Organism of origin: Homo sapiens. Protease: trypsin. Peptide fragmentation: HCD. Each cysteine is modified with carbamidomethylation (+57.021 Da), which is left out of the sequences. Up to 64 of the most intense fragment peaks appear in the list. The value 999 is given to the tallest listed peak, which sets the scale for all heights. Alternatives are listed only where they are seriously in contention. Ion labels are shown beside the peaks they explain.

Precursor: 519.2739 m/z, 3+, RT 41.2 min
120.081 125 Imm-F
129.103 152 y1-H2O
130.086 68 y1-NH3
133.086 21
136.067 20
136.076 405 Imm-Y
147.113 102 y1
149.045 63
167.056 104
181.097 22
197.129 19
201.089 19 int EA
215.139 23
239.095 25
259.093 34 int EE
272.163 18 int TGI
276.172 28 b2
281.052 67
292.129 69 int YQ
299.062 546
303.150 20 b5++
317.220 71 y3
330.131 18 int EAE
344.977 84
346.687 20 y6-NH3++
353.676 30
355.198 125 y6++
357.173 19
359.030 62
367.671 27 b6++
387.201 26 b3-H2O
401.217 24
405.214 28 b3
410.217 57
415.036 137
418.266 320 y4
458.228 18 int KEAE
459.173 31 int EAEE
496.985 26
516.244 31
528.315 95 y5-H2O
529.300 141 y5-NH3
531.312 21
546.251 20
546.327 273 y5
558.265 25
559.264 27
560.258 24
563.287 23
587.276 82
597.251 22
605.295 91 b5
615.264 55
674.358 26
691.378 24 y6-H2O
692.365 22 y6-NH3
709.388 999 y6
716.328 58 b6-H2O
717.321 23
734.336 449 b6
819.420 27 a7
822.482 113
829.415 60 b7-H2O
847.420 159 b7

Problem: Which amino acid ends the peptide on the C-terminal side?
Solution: Lysine, written K.

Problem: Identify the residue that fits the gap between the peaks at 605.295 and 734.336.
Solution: Difference 129.041, in line with glutamate (E) (residue mass 129.043).

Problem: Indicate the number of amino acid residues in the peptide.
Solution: A total of 13 residues.

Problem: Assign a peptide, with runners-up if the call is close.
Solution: FKEAEEIYQTGIK
Certainty: secure

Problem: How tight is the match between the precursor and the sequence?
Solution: Calculation gives m/z 519.2716, hence an error of +4.4 ppm.